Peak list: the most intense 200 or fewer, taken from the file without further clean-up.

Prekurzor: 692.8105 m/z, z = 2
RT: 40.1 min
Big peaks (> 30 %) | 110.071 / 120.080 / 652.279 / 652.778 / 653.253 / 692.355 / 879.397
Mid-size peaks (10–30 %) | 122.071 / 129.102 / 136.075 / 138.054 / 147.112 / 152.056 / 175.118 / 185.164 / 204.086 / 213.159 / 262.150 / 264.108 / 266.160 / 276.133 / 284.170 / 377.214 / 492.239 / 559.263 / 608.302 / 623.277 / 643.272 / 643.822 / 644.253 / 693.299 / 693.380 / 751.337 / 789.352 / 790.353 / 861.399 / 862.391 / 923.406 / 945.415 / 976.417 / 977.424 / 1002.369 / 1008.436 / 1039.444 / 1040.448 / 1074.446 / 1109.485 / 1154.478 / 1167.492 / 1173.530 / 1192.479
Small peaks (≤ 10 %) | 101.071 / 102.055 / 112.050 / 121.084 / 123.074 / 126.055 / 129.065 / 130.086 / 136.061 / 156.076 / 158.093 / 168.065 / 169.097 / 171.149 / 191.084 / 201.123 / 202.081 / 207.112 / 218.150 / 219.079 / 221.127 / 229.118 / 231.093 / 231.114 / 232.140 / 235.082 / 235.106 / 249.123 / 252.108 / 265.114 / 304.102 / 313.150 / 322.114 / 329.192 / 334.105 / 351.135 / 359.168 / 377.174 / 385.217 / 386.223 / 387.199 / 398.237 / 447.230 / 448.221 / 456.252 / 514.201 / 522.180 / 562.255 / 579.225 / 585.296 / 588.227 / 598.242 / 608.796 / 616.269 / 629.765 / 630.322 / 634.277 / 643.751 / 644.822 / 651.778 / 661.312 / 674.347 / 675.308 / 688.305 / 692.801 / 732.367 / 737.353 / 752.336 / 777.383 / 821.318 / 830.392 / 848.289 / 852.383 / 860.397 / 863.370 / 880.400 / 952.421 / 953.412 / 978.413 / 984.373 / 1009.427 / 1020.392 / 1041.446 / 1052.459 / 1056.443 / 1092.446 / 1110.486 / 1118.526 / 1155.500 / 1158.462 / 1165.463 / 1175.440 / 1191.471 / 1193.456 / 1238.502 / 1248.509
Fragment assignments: 120.080 Imm-F, 879.397 y7, 1008.436 y8, 751.337 y6, 1192.479 b11-18, 1109.485 y9, 623.277 y5, 175.118 y1, 492.239 y4, 276.133 b3, 377.214 y3, 880.400 y7 M+1, 1110.486 y9 M+1, 101.071 a2, 634.277 b6, 752.336 y6 M+1, 102.055 Imm-E, 121.084 Imm-F M+1, 359.168 b4-18, 616.269 b6-18, 129.065 b2, 158.093 y1-17
Sequence: GAFTEQQMDTTR, 0.99
Modifications: none | Chemical formula: C56H89N17O22S | Monoisotopic mass: 1383.6089 Da | Intensity explained: 20% | Cleavages seen: 9 of 11 | Source protein: Multidrug resistance protein MdtA-like barrel-sandwich hybrid domain-containing protein (VC_A0047, Q9KNB8) | Location: 155-166 | Organism: Vibrio cholerae | Order not fixed by the main ion series: G1-A2

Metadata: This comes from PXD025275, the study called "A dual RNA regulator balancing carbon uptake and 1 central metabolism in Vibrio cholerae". The biological material was derived from Vibrio cholerae O1 biovar El Tor str. N16961. Experimental condition: material: cell lysate immunoprecipitate; genotype: wild type with empty vector control; treatment: anti-FLAG pull-down; medium: LB; time: mid-log phase. Peptides were generated by digestion with trypsin. Instrument used: Q Exactive Plus. Fragmentation used: HCD.